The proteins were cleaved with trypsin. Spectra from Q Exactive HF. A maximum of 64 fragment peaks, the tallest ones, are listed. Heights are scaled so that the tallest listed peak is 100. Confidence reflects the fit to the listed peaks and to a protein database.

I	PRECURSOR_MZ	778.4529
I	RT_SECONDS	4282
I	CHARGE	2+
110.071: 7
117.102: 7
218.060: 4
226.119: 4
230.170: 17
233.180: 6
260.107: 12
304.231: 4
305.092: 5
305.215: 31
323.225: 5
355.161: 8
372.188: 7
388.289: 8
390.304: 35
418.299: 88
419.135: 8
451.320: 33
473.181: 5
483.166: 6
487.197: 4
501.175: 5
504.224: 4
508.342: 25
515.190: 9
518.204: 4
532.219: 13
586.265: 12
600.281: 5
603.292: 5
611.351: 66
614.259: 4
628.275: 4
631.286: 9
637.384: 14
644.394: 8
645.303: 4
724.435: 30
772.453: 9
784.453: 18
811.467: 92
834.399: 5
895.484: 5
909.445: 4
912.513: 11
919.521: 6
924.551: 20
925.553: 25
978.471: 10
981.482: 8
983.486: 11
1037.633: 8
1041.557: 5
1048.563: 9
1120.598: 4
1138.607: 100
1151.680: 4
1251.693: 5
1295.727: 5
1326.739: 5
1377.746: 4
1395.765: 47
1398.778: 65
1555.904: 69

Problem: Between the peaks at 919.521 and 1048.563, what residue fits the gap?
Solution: The two peaks differ by 129.042; this matches glutamate (E), residue mass 129.043.

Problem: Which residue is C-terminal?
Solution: Lysine, i.e. K.

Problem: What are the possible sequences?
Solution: [+304.2071]-LPEQFEGK[+304.2071] [firm, 99%]

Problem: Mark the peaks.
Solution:
* 1138.607 = y(7)
* 418.299 = b(1)
* 1555.904 = parent
* 390.304 = a(1)
* 451.320 = y(1)
* 305.215 = whole tag
* 508.342 = y(2)
* 784.453 = y(4)
* 637.384 = y(3)
* 912.513 = y(5)
* 1048.563 = b(6)
* 772.453 = b(4)
* 644.394 = b(3)
* 355.161 = int PEQ
* 919.521 = b(5)
* 1041.557 = y(6)
* 895.484 = y(5)-NH3
* 1120.598 = y(7)-H2O

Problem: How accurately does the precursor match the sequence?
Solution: m/z calculated: 778.4524. Resulting error: +0.6 ppm.